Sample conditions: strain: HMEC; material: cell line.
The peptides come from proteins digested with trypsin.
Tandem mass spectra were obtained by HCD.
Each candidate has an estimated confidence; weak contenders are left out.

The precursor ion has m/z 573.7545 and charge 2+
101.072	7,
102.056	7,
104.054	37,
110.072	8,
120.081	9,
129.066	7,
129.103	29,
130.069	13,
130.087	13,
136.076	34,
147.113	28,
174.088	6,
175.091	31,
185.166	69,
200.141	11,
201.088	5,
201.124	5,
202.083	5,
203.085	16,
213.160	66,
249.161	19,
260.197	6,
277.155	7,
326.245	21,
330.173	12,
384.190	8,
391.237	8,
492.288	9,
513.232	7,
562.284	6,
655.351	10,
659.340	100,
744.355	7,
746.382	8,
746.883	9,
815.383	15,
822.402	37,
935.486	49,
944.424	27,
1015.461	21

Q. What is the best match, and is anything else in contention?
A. MAEC(+57.02)YTMLK
Certainty: confident
Close rivals: n/a

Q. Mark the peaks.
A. 147.113 -> y1; 260.197 -> y2; 391.237 -> y3; 492.288 -> y4; 655.351 -> y5; 815.383 -> y6; 944.424 -> y7; 1015.461 -> y8; 203.085 -> b2; 129.103 -> y1-H2O; 130.087 -> y1-NH3; 175.091 -> a2; 102.056 -> Imm-E; 104.054 -> Imm-M; 136.076 -> Imm-Y

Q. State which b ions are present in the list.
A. b2.